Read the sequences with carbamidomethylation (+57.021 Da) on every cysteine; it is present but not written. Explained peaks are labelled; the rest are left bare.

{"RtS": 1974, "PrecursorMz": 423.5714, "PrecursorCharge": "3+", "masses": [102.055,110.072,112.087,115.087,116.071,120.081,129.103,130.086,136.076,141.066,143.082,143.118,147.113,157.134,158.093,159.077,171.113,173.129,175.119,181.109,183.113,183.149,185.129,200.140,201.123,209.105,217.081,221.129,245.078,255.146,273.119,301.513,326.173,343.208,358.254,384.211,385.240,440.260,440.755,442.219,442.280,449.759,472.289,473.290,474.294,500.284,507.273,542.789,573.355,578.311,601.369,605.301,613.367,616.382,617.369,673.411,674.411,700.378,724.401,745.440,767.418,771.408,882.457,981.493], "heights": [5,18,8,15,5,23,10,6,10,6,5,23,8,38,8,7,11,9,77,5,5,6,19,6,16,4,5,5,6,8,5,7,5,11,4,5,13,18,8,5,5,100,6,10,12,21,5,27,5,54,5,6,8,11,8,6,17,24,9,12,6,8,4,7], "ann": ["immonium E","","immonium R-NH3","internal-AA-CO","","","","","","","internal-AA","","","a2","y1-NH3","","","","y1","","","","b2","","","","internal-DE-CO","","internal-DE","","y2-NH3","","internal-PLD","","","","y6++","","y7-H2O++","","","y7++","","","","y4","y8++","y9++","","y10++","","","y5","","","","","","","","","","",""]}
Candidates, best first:
1. LAADERIPLDR [very strong]
Modified residues: none
Molecular formula: C54H93N17O18
Theoretical neutral mass: 1267.6884 Da
Precursor mass error: +3.1 ppm
Matched intensity: 52%
Cleavages seen: 8 of 10
From protein: Adenylosuccinate lyase (purB, A0ABY6I271)
Precursor neutral mass: 1267.692 Da
Order not shown by the fragments: P8-D10

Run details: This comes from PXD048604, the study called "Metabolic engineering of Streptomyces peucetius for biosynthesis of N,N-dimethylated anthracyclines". The biological material was derived from Streptomyces peucetius subsp. caesius. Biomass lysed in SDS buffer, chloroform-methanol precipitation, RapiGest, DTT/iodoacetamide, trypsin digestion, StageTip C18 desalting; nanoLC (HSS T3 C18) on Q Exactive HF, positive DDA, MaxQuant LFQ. The sample was digested using trypsin. Acquisition: HCD on Q Exactive HF.